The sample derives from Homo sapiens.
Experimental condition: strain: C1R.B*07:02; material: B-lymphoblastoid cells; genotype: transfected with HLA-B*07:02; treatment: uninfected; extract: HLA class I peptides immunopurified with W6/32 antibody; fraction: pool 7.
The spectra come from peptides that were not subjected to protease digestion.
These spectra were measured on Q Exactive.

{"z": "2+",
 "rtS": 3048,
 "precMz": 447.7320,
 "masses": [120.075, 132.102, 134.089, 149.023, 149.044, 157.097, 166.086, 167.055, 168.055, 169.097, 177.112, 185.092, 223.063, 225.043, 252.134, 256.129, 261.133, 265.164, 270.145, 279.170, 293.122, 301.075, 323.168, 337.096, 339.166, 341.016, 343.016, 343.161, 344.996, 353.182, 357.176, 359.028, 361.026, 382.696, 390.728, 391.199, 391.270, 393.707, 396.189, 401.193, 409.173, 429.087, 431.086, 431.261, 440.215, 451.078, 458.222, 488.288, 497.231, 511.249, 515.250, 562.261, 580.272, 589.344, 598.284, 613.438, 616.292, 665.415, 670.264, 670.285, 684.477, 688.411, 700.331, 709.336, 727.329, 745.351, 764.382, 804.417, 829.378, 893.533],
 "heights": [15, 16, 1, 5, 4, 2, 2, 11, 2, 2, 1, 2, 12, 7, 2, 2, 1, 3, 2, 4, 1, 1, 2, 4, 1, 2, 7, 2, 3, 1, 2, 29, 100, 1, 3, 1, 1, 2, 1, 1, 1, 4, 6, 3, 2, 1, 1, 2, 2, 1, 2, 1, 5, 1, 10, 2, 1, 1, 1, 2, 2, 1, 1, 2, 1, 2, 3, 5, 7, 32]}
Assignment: SPATTGTFL [0.90]
Mass error: -0.0 ppm
Cleavages seen: 7 of 8
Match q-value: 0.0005
Source protein: Epsilon-sarcoglycan (SGCE, O43556)
Location: 26-34
Annotated peaks:
mz,ion
132.102,y1
157.097,a2
185.092,b2
256.129,b3
279.170,y2
339.166,b4-H2O
357.176,b4
440.215,b5-H2O
458.222,b5
497.231,b6-H2O
515.250,b6
598.284,b7-H2O
616.292,b7
745.351,b8-H2O